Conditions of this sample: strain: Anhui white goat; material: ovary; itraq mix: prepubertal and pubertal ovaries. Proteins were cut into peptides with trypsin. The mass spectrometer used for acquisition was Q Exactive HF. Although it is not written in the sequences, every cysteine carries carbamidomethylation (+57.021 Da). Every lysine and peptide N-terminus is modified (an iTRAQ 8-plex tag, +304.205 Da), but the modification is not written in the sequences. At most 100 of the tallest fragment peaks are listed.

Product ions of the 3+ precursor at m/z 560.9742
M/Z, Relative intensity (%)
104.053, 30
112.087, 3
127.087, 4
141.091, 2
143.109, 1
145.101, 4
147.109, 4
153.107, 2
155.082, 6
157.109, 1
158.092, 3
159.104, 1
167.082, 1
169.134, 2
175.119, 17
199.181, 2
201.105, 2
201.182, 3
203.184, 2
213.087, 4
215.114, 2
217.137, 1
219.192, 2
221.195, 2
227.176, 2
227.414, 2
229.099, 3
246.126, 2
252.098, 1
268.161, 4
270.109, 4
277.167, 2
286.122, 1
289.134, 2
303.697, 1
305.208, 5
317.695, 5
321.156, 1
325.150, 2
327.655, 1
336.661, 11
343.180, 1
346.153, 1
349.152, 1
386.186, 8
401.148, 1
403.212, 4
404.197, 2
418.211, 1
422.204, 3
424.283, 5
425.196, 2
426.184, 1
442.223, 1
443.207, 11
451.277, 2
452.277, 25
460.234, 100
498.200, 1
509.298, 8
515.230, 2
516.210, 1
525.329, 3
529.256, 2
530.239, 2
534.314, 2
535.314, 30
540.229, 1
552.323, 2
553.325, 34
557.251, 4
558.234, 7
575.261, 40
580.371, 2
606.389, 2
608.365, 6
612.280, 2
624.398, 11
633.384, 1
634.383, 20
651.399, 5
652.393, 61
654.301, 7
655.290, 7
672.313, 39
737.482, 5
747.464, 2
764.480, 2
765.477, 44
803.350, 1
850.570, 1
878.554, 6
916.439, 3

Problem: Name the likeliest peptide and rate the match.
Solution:
1. FTVLLMPN[Deamidated]GPMR - 99%

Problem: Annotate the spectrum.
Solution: y4+ 460.23 | b3+ 652.39 | b4+ 765.48 | y5+ 575.26 | y6+ 672.31 | b2+ 553.33 | M immonium 104.05 | b2-H2O+ 535.31 | b1+ 452.28 | b3-H2O+ 634.38 | y1+ 175.12 | y6++ 336.66 | y4-NH3+ 443.21 | a3+ 624.40 | y3-NH3+ 386.19 | y5-NH3+ 558.23 | y6-NH3+ 655.29 | b5+ 878.55 | int. GP 155.08 | a1+ 424.28 | a4+ 737.48 | y3+ 403.21 | int. PN[Deamidated] 213.09 | int. PN[Deamidated]G 270.11 | int. GP-CO 127.09 | int. MP 229.10 | R-NH3 immonium 112.09 | y1-NH3+ 158.09 | y8+ 916.44 | a2+ 525.33 | int. MP-CO 201.11 | y2-NH3+ 289.13 | int. LL-CO 199.18 | int. LL 227.18 | b4-H2O+ 747.46 | y4-H2O+ 442.22 | y7+ 803.35 | y1-H2O+ 157.11 | int. PN[Deamidated]GPM 498.20 | int. GPM 286.12 | a5+ 850.57 | int. MPN[Deamidated]G 401.15

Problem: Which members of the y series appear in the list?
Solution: y1, y3, y4, y5, y6, y7 and y8.

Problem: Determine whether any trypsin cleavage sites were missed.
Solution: No site was missed.

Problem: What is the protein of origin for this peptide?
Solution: Proliferation-associated protein 2G4 (PA2G4, A0A452DZ57), residues 321 to 332.